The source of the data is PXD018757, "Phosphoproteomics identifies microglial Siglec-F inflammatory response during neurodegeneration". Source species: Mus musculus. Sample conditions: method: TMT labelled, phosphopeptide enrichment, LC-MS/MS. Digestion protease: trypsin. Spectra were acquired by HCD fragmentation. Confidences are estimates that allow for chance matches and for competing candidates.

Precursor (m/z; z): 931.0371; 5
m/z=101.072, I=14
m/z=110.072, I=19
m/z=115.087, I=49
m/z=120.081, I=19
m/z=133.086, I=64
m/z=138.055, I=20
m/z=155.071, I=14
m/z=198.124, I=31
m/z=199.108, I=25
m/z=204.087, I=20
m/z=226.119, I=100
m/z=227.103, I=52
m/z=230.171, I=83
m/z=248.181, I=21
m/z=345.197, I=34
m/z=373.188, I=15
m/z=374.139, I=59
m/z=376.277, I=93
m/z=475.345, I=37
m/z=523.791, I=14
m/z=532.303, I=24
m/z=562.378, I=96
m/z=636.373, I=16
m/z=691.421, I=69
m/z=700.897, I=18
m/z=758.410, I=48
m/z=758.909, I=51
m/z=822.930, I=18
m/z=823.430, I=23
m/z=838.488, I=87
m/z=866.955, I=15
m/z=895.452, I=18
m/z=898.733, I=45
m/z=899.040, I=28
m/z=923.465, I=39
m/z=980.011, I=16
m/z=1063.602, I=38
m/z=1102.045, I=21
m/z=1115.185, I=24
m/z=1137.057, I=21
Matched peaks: 376.28 (y1 +K[TMT6plex]), 475.35 (y2 +V), 562.38 (y3 +S), 691.42 (y4 +E), 838.49 (y5 +F), 1063.60 (y7 +PQ), 532.30 (y7²⁺), 345.20 (b1 +[TMT6plex]-D), 636.37 (b8²⁺), 700.90 (b9²⁺ +E), 758.41 (b10²⁺ +D), 822.93 (b11²⁺ +E), 923.47 (b14²⁺ +SGG), 980.01 (b15²⁺ +L), 1102.05 (b17²⁺ +ED), 523.79 (y7-NH3²⁺), 1137.06 (b18-NH3²⁺), 198.12 (int PQ-CO), 199.11 (int PE-CO), 226.12 (int PQ), 227.10 (int PE), 373.19 (int PQF), 374.14 (int PEM[Oxidation]), 101.07 (immonium Q), 120.08 (immonium F), 230.17 (tag ion), 758.91 (b10²⁺+i), 823.43 (b11²⁺+i)
Peptide call: [TMT6plex]-DLK[TMT6plex]GPSSQEDESGGLEDSPDRGAC[Carbamidomethyl]ST[Phospho]PEM[Oxidation]PQFESVK[TMT6plex] with an M+1 precursor
Chance of being right: 0.35
Next best: [TMT6plex]-DLK[TMT6plex]GPSSQEDESGGLEDS[Phospho]PDRGAC[Carbamidomethyl]STPEM[Oxidation]PQFESVK[TMT6plex] with an M+1 precursor, 0.35; [TMT6plex]-DLK[TMT6plex]GPSSQEDESGGLEDSPDRGAC[Carbamidomethyl]S[Phospho]TPEM[Oxidation]PQFESVK[TMT6plex] with an M+1 precursor, 0.15
The site of the modification is ambiguous.
Protein match: Band 4.1-like protein 1 (Epb41l1, Q9Z2H5)
Residues: 660-695
Observed mass: 4650.149 Da (M+1 peak)